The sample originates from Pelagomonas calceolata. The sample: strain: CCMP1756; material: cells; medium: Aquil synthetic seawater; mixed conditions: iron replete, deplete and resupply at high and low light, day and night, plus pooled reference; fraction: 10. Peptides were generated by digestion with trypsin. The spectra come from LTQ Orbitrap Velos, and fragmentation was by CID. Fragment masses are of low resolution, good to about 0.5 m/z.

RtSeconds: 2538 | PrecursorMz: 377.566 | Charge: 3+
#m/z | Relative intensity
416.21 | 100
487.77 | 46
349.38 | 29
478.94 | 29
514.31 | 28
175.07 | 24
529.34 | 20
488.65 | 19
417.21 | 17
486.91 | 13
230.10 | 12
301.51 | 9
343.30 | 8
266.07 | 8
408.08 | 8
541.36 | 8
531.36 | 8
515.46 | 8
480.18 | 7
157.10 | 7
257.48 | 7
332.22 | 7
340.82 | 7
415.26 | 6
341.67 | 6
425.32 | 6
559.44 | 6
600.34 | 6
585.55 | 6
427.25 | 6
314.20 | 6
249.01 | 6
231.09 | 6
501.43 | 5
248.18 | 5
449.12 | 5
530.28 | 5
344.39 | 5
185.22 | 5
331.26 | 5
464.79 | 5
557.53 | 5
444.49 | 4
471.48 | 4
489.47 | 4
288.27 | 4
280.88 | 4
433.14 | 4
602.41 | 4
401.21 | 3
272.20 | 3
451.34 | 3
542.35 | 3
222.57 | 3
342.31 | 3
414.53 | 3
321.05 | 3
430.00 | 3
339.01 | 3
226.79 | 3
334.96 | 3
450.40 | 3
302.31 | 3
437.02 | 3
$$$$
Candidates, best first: {"[TMT6plex]-ADLASLRR": "65%", "[TMT6plex]-ADLASIRR": "30%"}
The sequence fits with Ile and with Leu.
Neutral mass: 1129.676 Da
Fragment matches (best match): {"175.07": "y1", "266.07": "y4++", "331.26": "y2", "349.38": "y6-H2O++", "416.21": "b2", "417.21": "b2 M+1", "478.94": "b7++", "514.31": "y4-NH3", "515.46": "y4-NH3 M+1", "529.34": "b3", "530.28": "b3 M+1", "531.36": "y4", "600.34": "b4", "602.41": "y5"}